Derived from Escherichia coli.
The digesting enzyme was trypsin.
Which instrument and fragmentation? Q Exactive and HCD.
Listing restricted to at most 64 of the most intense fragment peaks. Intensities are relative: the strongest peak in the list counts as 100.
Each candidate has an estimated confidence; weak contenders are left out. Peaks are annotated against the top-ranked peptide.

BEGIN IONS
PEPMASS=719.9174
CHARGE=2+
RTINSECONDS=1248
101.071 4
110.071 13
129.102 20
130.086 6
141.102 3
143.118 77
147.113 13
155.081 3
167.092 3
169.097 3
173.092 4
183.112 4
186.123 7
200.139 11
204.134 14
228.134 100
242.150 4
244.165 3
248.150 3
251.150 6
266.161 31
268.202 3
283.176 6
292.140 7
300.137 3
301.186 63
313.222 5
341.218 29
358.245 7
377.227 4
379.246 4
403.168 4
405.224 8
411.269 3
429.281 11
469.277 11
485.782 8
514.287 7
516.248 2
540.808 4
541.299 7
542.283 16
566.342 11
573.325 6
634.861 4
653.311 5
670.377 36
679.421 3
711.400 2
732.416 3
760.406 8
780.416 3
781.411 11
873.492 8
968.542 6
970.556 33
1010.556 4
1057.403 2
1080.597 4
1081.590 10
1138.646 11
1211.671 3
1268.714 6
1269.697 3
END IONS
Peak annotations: 147.113 y1; 204.134 y2; 301.186 y3; 429.281 y4; 566.342 y5; 679.421 y6; 970.556 y9; 485.782 y9 2+; 1268.714 y12; 634.861 y12 2+; 228.134 b2; 341.218 b3; 469.277 b4; 760.406 b7; 873.492 b8; 1010.556 b9; 1138.646 b10; 129.102 y1-H2O; 130.086 y1-NH3; 186.123 y2-H2O; 283.176 y3-H2O; 411.269 y4-H2O; 1081.590 y10-NH3; 541.299 y10-NH3 2+; 143.118 a1; 200.139 a2; 313.222 a3; 732.416 a7; 711.400 prec-NH3 2+; 155.081 int(PG); 242.150 int(IQ); 251.150 int(HI); 266.161 int(HK); 292.140 int(PGH); 379.246 int(IHK); 405.224 int(PGHI); 542.283 int(PGHIH); 670.377 int(PGHIHK); 101.071 Q immonium; 110.071 H immonium
Proposed peptide: (cam)-IGIQPGHIHKPGK
P(correct): 85%
Alternative assignments: something else (15%)
Molecular formula: C65H107N21O16; Theoretical neutral mass: 1437.8205 Da; Precursor error: -0.2 ppm; Backbone bonds with an ion: 10 of 12; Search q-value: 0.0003; Source protein: Succinate--CoA ligase [ADP-forming] subunit alpha (sucD, P0AGF1); Protein's organism: Escherichia coli; Order not fixed by the main ion series: P5-H7